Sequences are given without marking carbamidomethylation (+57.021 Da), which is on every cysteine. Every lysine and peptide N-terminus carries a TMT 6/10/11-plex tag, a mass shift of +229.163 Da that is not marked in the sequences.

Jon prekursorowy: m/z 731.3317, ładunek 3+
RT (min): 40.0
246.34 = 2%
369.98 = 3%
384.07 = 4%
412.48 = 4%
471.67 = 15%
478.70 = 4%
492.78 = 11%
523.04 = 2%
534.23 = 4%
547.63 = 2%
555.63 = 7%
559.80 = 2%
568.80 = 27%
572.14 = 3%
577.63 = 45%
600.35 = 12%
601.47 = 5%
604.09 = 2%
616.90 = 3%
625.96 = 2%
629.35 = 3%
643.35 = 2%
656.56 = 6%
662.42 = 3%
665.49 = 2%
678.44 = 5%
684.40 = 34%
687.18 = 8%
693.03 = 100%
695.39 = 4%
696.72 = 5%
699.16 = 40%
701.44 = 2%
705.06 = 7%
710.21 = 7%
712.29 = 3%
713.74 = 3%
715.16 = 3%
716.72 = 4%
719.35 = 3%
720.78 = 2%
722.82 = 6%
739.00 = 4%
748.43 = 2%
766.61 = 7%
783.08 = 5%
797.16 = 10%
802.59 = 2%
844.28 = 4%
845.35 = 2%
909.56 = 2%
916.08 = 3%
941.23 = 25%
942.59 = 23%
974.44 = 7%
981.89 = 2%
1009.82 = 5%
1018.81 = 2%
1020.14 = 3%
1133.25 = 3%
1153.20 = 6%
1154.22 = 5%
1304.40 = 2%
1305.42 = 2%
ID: EVGGGHGCTS[Phospho]PPFPQEAR - 85% or EVGGGHGCT[Phospho]SPPFPQEAR - 10%
Modified residues: phosphorylation on S10; Error: +0.6 ppm; Matched intensity: 32%; From protein: Protein lin-28 homolog B (LIN28B, Q6ZN17); Protein positions: 194-211; Protein's organism: Homo sapiens; Measured neutral mass: 2190.973 Da
Annotated peaks, taking the likeliest candidate: {"577.63": "b10-H3PO4^2+", "699.16": "precursor-H3PO4^3+", "941.23": "y8", "471.67": "y8^2+", "600.35": "y5", "797.16": "b13^2+", "766.61": "b6", "601.47": "y5 13C", "713.74": "y12^2+", "629.35": "b5", "246.34": "y2", "625.96": "b11-H3PO4^2+"}

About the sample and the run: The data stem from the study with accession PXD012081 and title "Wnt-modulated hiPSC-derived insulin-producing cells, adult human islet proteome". Source species: Homo sapiens. Recorded for this sample: run type: fraction series; material: hiPSC-derived pancreatic endocrine cells and adult pancreatic islets (mixed in TMT pool); extract: basic pH reversed-phase peptide fraction. For digestion, trypsin was used. Mass spectrometer: Orbitrap Fusion. Fragmentation method: CID. Fragment tolerance: 0.5 m/z.